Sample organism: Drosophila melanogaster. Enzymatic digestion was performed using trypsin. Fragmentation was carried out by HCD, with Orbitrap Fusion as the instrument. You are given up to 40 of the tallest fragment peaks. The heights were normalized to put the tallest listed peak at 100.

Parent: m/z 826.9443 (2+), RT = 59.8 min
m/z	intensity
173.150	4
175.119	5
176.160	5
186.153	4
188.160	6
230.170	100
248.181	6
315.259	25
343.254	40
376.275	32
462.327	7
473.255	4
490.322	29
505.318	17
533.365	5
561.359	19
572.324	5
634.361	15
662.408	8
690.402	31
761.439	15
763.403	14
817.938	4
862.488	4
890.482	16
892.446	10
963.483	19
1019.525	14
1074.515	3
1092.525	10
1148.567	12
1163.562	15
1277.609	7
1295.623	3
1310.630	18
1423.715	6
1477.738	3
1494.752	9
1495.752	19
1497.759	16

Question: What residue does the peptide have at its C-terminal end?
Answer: Lysine [K].

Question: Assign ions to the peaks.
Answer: [(376.275, "y1 +K(tmt)"), (505.318, "y2 +E"), (634.361, "y3 +E"), (763.403, "y4 +E"), (892.446, "y5 +E"), (963.483, "y6 +A"), (1092.525, "y7 +E"), (1163.562, "y8 +A"), (1310.630, "y9 +F"), (343.254, "b1 +(tmt)-L"), (490.322, "b2 +F"), (561.359, "b3 +A"), (690.402, "b4 +E"), (761.439, "b5 +A"), (890.482, "b6 +E"), (1019.525, "b7 +E"), (1148.567, "b8 +E"), (1277.609, "b9 +E"), (1074.515, "y7-H2O"), (315.259, "a1"), (462.327, "a2"), (533.365, "a3"), (662.408, "a4"), (862.488, "a6"), (817.938, "precursor-H2O 2+"), (230.170, "tag ion")]

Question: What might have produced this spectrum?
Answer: (tmt)-LFAEAEEEEK(tmt)
Posterior probability: 99%
Other contenders: none in contention

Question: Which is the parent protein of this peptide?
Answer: Vesicle-fusing ATPase 1 (comt, P46461), residues 305 to 314 (other genes whose proteins hold it: 2).

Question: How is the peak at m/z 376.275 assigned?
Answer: At m/z 376.275 the ion is y1, which denotes the last residue (K), charge 1+.

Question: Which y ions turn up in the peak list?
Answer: y1, y2, y3, y4, y5, y6, y7, y8 and y9.

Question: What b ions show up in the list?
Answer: b1, b2, b3, b4, b5, b6, b7, b8 and b9.